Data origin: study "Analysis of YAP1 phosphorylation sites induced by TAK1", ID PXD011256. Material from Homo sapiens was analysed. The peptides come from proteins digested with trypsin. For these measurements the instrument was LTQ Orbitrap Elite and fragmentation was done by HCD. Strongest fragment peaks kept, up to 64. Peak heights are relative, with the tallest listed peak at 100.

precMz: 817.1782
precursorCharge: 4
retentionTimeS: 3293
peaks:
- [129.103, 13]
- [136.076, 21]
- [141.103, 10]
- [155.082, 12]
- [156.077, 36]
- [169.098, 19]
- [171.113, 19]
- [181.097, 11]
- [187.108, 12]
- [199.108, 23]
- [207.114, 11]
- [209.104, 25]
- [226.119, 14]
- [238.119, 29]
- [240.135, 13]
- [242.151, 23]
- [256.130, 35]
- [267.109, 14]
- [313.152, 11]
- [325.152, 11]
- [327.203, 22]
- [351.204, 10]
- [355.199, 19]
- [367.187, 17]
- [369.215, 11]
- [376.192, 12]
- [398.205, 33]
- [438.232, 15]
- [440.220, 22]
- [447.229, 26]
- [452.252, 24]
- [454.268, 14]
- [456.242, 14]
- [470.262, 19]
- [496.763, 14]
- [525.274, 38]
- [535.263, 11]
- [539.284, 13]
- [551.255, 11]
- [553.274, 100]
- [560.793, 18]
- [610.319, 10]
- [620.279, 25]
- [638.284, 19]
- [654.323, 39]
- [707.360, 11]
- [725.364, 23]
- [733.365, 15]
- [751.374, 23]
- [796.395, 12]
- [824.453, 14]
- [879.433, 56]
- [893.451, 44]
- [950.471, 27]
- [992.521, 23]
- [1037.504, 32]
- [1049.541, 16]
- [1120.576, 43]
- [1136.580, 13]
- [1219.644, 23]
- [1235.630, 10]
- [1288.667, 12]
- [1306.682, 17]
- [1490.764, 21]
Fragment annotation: 141.103 [int. PA-CO], 155.082 [int. PG], 156.077 [y1], 169.098 [int. PA], 171.113 [int. LG], 181.097 [int. TP-H2O], 187.108 [int. VS], 199.108 [int. TP], 209.104 [b2], 226.119 [int. GPA], 238.119 [int. SPA-H2O], 240.135 [int. PAA], 242.151 [int. LQ], 256.130 [int. SPA], 267.109 [y2-NH3], 313.152 [int. SGPA], 355.199 [int. AVSP], 367.187 [b8-H2O 2+], 369.215 [int. PASL], 376.192 [b8 2+], 398.205 [int. PTAQ], 440.220 [b9 2+], 447.229 [y9 2+], 454.268 [int. PTGVV], 470.262 [int. PGTLT], 496.763 [b10 2+], 525.274 [b11 2+], 535.263 [y5-H2O], 539.284 [int. PAATPT], 551.255 [b6], 553.274 [y5], 560.793 [b12 2+], 620.279 [b7-H2O], 638.284 [b7], 654.323 [y6], 725.364 [y7], 733.365 [b8-H2O], 751.374 [b8], 796.395 [y8], 879.433 [b9], 893.451 [y9], 950.471 [y10], 992.521 [b10], 1037.504 [y11], 1049.541 [b11], 1120.576 [b12], 1136.580 [y12], 1219.644 [b13], 1235.630 [y13], 1288.667 [b14-H2O], 1306.682 [b14], 1490.764 [y16]
Rank 1: AHSSPASLQLGAVSPGTLTPTGVVSGPAATPTAQH
Probability: 0.99
Could also be: none
Precursor mass error: +3.0 ppm
Intensity explained: 87%
Cleavages seen: 21 of 34
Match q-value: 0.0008
Protein: Transcriptional coactivator YAP1 (YAP1, P46937)
Residues: 125-159
Species: Homo sapiens
Neutral mass: 3264.684 Da
Termini: one end was not made by the enzyme